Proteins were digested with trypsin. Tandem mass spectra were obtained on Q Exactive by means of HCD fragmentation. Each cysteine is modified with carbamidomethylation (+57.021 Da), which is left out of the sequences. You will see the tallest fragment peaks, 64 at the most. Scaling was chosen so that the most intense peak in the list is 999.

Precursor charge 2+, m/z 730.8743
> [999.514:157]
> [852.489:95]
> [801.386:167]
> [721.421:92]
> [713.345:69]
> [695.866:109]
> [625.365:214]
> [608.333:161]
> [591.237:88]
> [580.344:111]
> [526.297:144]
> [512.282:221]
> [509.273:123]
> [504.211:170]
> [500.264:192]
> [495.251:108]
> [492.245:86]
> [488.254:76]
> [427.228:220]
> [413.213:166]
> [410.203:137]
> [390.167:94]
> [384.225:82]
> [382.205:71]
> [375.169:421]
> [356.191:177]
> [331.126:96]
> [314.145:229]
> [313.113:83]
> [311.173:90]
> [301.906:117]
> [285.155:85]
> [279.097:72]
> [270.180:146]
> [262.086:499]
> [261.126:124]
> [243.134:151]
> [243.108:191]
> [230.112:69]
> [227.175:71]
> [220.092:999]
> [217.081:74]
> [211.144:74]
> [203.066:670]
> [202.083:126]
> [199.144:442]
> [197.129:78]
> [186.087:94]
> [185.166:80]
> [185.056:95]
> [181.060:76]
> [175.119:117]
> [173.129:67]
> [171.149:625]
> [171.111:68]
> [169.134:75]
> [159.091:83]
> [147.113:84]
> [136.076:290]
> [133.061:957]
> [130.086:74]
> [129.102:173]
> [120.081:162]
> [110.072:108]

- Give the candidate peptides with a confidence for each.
  VVANQIINM(ox)LESN [very high, 99%]

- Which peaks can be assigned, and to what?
  220.092,y2+
133.061,y1+
203.066,y2-NH3+
171.149,a2+
262.086,internal-NM(ox)
199.144,b2+
375.169,internal-INM(ox)
314.145,internal-ANQ
512.282,b5+
427.228,internal-ANQI
625.365,b6+
243.108,internal-NQ
356.191,internal-NQI
504.211,internal-NM(ox)LE
413.213,internal-VANQ
608.333,b6-NH3+
243.134,internal-LE
270.180,b3+
202.083,y2-H2O+
261.126,internal-M(ox)L
495.251,b5-NH3+
331.126,y3-H2O+
852.489,b8+
186.087,internal-AN
390.167,internal-M(ox)LE
721.421,b7-NH3+
591.237,y5-H2O+
285.155,internal-VAN
384.225,b4+
488.254,internal-IINM(ox)
217.081,internal-ES
227.175,internal-II
171.111,internal-VA